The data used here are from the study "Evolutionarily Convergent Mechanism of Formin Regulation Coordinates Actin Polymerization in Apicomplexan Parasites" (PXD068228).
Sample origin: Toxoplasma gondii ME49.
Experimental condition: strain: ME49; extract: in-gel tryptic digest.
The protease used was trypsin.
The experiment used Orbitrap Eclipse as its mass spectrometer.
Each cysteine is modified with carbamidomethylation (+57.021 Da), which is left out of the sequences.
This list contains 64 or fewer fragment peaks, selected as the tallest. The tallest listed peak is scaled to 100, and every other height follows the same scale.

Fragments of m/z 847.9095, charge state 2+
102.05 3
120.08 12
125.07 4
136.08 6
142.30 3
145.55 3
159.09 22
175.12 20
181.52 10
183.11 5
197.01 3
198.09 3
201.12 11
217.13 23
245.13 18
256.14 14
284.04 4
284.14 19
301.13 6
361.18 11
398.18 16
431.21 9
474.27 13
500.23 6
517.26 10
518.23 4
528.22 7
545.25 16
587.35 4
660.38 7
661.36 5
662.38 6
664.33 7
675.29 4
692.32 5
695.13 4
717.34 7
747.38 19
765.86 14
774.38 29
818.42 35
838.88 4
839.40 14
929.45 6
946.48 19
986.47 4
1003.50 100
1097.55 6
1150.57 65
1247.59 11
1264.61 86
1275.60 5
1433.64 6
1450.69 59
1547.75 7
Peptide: FPWNFGQACIIADR
Confidence: 99%
Calculated monoisotopic mass: 1693.8035 Da | Mass error: +0.6 ppm | Organism: Toxoplasma gondii | Precursor neutral mass: 1693.804 Da
Peak labels:
* 175.12 = y1
* 361.18 = y3
* 474.27 = y4
* 587.35 = y5
* 747.38 = y6
* 818.42 = y7
* 946.48 = y8
* 1003.50 = y9
* 1150.57 = y10
* 1264.61 = y11
* 1450.69 = y12
* 1547.75 = y13
* 774.38 = y13++
* 245.13 = b2
* 431.21 = b3
* 545.25 = b4
* 692.32 = b5
* 929.45 = y8-NH3
* 986.47 = y9-NH3
* 1247.59 = y11-NH3
* 1433.64 = y12-NH3
* 717.34 = y12-NH3++
* 765.86 = y13-NH3++
* 528.22 = b4-NH3
* 675.29 = b5-NH3
* 217.13 = a2
* 517.26 = a4
* 664.33 = a5
* 839.40 = precursor-NH3++
* 256.14 = int. PW-CO
* 284.14 = int. PW
* 301.13 = int. WN
* 398.18 = int. PWN
* 120.08 = F immonium
* 159.09 = W immonium